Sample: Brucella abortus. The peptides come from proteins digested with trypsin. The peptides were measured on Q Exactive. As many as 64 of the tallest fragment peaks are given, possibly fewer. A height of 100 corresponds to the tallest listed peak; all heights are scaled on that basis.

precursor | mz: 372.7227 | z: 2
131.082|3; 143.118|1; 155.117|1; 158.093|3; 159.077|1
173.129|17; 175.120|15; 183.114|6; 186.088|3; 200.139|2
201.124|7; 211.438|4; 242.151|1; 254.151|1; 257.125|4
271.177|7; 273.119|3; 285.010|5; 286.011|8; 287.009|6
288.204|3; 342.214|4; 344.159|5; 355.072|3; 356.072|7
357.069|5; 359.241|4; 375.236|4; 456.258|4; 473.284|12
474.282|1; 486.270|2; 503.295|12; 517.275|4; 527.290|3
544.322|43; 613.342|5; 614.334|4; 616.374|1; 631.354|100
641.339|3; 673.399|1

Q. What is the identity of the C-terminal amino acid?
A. It is arginine (R).

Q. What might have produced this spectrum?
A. ISANALR [0.99]

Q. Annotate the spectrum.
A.
  131.082 int SA-CO
  158.093 y1-NH3+
  159.077 int SA
  173.129 a2+
  175.120 y1+
  183.114 b2-H2O+
  186.088 int AN
  201.124 b2+
  254.151 b3-H2O+
  257.125 int ANA
  271.177 y2-NH3+
  273.119 int SAN
  288.204 y2+
  342.214 y3-NH3+
  344.159 int SANA
  359.241 y3+
  456.258 y4-NH3+
  473.284 y4+
  527.290 y5-NH3+
  544.322 y5+
  613.342 y6-H2O+
  631.354 y6+
Further peaks fit a co-eluting peptide: AGIQSIR/2 at m/z 372.72, with b3+ 242.151, y3+ 375.236, y4+ 503.295, y6+ 673.399